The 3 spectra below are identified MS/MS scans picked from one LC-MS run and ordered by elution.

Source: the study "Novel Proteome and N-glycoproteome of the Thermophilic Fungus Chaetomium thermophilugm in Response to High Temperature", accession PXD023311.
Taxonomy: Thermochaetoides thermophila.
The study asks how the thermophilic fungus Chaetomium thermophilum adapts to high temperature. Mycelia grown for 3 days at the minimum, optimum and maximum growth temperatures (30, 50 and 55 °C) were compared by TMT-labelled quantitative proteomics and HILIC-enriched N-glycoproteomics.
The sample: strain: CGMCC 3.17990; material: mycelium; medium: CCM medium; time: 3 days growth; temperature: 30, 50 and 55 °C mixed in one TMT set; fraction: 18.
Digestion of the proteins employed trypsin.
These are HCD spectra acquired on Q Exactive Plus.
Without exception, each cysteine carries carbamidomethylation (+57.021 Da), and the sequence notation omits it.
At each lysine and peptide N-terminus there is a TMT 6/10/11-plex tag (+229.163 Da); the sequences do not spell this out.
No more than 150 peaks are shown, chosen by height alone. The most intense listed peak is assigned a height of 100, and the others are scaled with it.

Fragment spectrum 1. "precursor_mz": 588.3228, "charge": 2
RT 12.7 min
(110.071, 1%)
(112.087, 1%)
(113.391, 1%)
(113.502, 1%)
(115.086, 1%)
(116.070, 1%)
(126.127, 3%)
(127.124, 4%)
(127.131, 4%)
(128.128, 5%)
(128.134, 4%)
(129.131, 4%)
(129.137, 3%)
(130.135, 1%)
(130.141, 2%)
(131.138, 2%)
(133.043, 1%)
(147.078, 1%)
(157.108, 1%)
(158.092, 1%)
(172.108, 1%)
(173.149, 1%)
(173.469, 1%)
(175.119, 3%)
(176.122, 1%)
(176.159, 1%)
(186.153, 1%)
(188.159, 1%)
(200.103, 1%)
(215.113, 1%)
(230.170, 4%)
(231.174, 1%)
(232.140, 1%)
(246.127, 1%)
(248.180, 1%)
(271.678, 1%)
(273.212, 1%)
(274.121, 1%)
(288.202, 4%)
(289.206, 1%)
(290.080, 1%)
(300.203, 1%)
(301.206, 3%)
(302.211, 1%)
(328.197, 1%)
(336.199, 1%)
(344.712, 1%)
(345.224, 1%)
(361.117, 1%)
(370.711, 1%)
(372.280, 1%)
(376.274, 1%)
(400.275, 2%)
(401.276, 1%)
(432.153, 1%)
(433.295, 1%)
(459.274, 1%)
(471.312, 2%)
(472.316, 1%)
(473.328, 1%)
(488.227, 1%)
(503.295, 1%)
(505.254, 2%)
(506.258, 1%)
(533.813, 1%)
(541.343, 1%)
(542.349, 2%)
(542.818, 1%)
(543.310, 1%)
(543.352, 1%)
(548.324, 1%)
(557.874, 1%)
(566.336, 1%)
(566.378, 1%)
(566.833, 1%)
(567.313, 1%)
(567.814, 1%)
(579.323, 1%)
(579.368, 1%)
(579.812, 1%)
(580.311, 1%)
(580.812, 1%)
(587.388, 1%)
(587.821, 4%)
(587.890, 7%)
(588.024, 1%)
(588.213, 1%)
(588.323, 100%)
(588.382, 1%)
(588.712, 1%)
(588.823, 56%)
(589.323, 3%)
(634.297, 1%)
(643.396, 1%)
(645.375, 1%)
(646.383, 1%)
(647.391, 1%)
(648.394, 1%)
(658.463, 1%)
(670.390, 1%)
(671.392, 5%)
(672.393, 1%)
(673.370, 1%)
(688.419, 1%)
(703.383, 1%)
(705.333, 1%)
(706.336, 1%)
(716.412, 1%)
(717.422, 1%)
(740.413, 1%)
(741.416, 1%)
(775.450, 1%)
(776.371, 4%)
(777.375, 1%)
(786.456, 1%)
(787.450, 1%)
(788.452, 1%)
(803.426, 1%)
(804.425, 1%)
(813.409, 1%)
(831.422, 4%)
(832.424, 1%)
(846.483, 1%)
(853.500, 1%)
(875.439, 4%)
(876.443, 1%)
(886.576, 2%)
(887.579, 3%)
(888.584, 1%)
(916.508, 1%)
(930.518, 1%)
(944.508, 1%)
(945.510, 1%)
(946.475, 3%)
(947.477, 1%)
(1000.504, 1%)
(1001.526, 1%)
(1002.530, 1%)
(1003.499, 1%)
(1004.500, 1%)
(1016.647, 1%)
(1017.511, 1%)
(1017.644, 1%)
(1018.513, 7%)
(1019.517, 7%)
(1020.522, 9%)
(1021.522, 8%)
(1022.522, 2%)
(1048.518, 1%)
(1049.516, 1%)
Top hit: AVAAECIGR (confidence 99%)
Mods: only the fixed ones | Neutral mass: 1174.631 Da | Order not shown by the fragments: none
Marked peaks: precursor++ (588.323); precursor++ iso1 (588.823); b5 (671.392); reporter ion (128.128); reporter ion (127.124); whole tag (230.170); b6 (831.422); reporter ion (129.131); reporter ion (128.134); y8 (875.439); y7 (776.371); reporter ion (127.131); y1 (175.119); b1 (301.206); reporter ion (129.137); reporter ion (126.127); precursor++ iso2 (589.323); b2 (400.275); reporter ion (131.138); b4 (542.349); y4 (505.254); reporter ion (130.141); b3 (471.312); b5 iso1 (672.393); y6 (705.333); b6 iso1 (832.424); a1 (273.212); y8 iso1 (876.443); immonium C(cam) (133.043); y7 iso1 (777.375); b8 (1001.526); y2-NH3 (215.113); y1-NH3 (158.092); a6 (803.426); b7 (944.508); a2 (372.280); precursor-H2O++ (579.323); immonium R-NH3 (112.087); a5 (643.396); b8 iso1 (1002.530); precursor-NH3++ (579.812); y3-NH3 (328.197); y2 (232.140); y3 (345.224); y4 iso1 (506.258); y5 (634.297); b7 iso1 (945.510); y6 iso1 (706.336); y4-NH3 (488.227); CI-CO internal (246.127); whole tag iso1 (231.174); b4 iso1 (543.352); a7 (916.508); b3 iso1 (472.316); a6 iso1 (804.425); reporter ion (130.135); b2 iso1 (401.276); b1 iso1 (302.211); CI internal (274.121); precursor-NH3++ iso1 (580.311); AEC internal (361.117); AAEC internal (432.153); b6-H2O (813.409); y1-H2O (157.108); precursor-NH3++ iso2 (580.812); y1 iso1 (176.122); EC internal (290.080)

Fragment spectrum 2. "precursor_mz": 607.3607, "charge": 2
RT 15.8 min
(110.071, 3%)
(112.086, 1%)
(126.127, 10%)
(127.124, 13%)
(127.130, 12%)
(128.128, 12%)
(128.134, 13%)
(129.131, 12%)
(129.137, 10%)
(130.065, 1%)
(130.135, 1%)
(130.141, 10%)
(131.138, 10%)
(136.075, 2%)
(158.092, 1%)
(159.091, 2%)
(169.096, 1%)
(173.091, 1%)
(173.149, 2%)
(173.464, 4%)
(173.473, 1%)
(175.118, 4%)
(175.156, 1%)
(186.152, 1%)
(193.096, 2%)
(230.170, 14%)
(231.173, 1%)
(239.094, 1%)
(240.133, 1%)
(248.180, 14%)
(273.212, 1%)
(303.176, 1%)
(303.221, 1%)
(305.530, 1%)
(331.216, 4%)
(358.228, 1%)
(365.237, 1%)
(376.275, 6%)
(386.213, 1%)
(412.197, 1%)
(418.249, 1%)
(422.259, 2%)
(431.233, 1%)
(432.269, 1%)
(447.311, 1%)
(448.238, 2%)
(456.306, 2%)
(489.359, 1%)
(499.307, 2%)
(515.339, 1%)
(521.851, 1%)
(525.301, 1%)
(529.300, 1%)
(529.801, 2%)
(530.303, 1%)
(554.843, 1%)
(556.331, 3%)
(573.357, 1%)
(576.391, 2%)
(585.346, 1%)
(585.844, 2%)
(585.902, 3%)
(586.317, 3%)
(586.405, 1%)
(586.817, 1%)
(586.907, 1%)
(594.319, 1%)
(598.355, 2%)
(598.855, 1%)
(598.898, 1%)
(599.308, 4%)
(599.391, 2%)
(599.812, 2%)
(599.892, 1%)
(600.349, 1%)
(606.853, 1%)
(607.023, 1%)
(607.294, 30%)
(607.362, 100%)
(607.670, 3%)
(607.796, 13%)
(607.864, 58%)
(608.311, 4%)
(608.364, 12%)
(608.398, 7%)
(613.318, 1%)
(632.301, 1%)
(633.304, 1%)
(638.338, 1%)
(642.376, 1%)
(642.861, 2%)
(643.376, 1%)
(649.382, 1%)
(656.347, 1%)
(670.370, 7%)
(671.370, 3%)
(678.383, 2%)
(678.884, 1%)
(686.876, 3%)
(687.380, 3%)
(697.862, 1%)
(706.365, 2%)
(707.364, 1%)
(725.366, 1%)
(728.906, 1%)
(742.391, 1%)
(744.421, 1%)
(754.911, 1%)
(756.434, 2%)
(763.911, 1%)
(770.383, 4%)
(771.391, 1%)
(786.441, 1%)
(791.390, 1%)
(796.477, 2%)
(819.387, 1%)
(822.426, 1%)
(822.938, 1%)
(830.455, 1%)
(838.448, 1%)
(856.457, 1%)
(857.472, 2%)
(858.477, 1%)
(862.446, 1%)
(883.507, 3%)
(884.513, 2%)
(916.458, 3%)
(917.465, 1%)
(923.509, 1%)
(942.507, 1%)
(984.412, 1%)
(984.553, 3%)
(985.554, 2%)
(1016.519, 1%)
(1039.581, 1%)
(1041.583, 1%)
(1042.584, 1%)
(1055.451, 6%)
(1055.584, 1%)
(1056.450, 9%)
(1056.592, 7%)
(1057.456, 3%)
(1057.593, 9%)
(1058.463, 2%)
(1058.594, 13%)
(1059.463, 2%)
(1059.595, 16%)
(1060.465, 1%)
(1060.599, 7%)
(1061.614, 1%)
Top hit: TSGYSLK (confidence 90%)
Mods: only the fixed ones | Neutral mass: 1212.707 Da | Order not shown by the fragments: G3-Y4
Marked peaks: precursor++ (607.362); precursor++ iso1 (607.864); whole tag (230.170); reporter ion (128.134); reporter ion (127.124); reporter ion (128.128); reporter ion (127.130); precursor++ iso2 (608.364); reporter ion (129.131); reporter ion (131.138); reporter ion (129.137); reporter ion (126.127); reporter ion (130.141); y1 (376.275); b1 (331.216); y6 (883.507); y3 (576.391); y5 (796.477); immonium Y (136.075); precursor-H2O++ (598.355); y6 iso1 (884.513); b4 (638.338); reporter ion (130.135); a1 (303.221); b5 (725.366); b6 (838.448); precursor-H2O++ iso1 (598.855); y2 (489.359); whole tag iso1 (231.173); b2 (418.249)

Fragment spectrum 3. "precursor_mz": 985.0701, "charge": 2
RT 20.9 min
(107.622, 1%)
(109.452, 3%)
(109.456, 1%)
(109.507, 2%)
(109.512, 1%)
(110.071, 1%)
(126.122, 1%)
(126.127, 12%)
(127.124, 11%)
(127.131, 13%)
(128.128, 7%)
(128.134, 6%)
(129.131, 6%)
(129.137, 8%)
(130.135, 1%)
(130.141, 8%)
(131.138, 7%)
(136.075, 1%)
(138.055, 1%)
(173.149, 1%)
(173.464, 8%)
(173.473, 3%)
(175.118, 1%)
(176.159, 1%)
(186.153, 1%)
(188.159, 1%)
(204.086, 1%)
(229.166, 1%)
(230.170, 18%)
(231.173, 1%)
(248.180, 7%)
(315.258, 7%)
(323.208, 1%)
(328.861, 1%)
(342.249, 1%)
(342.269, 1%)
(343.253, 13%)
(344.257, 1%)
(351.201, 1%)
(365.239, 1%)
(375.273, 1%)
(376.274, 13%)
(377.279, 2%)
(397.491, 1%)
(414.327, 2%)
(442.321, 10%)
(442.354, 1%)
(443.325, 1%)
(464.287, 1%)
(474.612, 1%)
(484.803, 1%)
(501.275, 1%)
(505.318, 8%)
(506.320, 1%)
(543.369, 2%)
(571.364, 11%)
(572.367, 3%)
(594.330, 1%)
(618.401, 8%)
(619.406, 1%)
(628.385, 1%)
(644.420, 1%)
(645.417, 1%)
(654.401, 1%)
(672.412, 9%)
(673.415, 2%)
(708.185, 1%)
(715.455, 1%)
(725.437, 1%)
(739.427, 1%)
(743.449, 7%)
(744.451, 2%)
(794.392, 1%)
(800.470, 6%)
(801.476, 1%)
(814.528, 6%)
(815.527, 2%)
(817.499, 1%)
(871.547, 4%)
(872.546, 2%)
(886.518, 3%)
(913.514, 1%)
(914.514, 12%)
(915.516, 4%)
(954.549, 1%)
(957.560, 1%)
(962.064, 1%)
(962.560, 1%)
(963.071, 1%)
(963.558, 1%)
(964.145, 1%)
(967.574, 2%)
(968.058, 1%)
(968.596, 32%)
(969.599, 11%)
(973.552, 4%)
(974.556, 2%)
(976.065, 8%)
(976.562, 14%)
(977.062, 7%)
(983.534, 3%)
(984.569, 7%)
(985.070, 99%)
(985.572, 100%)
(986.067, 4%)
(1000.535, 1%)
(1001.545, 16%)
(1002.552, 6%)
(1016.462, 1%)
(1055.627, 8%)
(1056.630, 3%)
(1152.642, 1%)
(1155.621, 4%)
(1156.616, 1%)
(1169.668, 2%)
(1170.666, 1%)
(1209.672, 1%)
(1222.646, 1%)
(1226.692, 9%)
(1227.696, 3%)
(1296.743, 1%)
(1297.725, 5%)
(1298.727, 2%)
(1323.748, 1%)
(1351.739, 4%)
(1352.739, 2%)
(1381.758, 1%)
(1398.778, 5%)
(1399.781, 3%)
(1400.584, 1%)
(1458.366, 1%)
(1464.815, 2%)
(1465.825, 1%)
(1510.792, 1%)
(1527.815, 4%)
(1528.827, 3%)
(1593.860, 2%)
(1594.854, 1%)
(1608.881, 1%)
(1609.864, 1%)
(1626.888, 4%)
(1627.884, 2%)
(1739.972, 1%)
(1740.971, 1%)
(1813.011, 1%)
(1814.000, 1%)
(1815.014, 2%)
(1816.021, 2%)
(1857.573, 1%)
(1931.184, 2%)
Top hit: IVETAGNSPGPVIEK (confidence 99%)
Mods: only the fixed ones | Neutral mass: 1968.126 Da | Order not shown by the fragments: P11-V12
Marked peaks: precursor++ iso1 (985.572); precursor++ (985.070); y7 (968.596); whole tag (230.170); b8 (1001.545); precursor-NH3++ (976.562); b1 (343.253); y1 (376.274); reporter ion (127.131); b7 (914.514); reporter ion (126.127); b3 (571.364); y7 iso1 (969.599); reporter ion (127.124); b2 (442.321); b4 (672.412); y10 (1226.692); y2 (505.318); y8 (1055.627); y3 (618.401); precursor-H2O++ (976.065); reporter ion (130.141); reporter ion (129.137); b5 (743.449); reporter ion (128.128); a1 (315.258); precursor-NH3++ iso1 (977.062); reporter ion (131.138); reporter ion (128.134); reporter ion (129.131); y5 (814.528); b8 iso1 (1002.552); b6 (800.470); y11 (1297.725); y12 (1398.778); y13 (1527.815); y6 (871.547); b10 (1155.621); b12 (1351.739); precursor++ iso2 (986.067); a8 (973.552); b7 iso1 (915.516); y14 (1626.888); a7 (886.518); y8 iso1 (1056.630); y10 iso1 (1227.696); y12 iso1 (1399.781); y13 iso1 (1528.827); b3 iso1 (572.367); y14 iso1 (1627.884); a3 (543.369); y11 iso1 (1298.727); b5 iso1 (744.451); b14 (1593.860); y9 (1169.668); y5 iso1 (815.527); y1 iso1 (377.279); b12 iso1 (1352.739); b13 (1464.815); b4 iso1 (673.415); a2 (414.327); y6 iso1 (872.546); a8 iso1 (974.556); b6 iso1 (801.476); a5 (715.455); b10 iso1 (1156.616); b4-H2O (654.401); y2 iso1 (506.320); PGPV internal (351.201); b1 iso1 (344.257); b14 iso1 (1594.854); b13 iso1 (1465.825); y7++ (484.803); y9 iso1 (1170.666); y3 iso1 (619.406); b5-H2O (725.437); PGPVI internal (464.287); y10-NH3 (1209.672); a4 (644.420); y12-NH3 (1381.758); b2 iso1 (443.325); y9-NH3 (1152.642); reporter ion (130.135); y14-NH3 (1609.864); reporter ion (126.122); y13-NH3 (1510.792); whole tag iso1 (231.173); a12 (1323.748); y14-H2O (1608.881)